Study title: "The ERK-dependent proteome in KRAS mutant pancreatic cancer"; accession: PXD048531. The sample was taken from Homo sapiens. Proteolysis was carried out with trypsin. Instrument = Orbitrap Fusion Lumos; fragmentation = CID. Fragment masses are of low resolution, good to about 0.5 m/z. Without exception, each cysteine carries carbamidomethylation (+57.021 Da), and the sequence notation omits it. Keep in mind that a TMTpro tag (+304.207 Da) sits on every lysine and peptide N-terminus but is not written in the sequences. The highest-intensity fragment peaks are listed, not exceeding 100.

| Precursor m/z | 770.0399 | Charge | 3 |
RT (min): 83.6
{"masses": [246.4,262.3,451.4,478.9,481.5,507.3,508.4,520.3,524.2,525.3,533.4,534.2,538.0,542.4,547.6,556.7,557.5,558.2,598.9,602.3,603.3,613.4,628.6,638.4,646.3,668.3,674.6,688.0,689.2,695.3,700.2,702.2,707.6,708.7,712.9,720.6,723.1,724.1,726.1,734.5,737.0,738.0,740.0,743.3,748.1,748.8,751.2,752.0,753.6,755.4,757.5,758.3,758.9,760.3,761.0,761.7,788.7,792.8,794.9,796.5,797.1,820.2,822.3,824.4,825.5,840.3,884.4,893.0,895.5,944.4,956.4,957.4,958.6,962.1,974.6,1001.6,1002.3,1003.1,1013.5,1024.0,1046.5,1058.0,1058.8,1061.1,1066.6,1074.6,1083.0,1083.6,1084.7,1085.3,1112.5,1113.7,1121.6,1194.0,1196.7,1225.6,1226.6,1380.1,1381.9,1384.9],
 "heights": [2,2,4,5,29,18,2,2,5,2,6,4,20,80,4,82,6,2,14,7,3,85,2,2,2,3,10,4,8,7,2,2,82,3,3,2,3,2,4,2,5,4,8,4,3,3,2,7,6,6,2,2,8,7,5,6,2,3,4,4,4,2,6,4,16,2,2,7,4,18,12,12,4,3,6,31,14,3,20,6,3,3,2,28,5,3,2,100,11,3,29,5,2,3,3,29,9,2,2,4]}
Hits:
1) EGDDYEVIPNSNFYVSR 0.90
Calculated monoisotopic mass: 2307.0980 Da; Share of listed intensity explained: 48%; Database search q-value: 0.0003; Protein match: Structural maintenance of chromosomes protein 4 (SMC4, Q9NTJ3); Measured neutral mass: 2307.098 Da
Explained peaks: y2 = 262.3, y4 = 524.2, y9 = 1083.6, y9²⁺ = 542.4, y10 = 1196.7, y10²⁺ = 598.9, y12²⁺ = 712.9, b5 = 884.4, b6 = 1013.5, b7 = 1112.5, b7²⁺ = 556.7, b8 = 1225.6, b8²⁺ = 613.4, y4-NH3 or b6²⁺ = 507.3, y4 M+1 = 525.3, y9 M+1 = 1084.7, b7 M+1 = 1113.7, b8 M+1 = 1226.6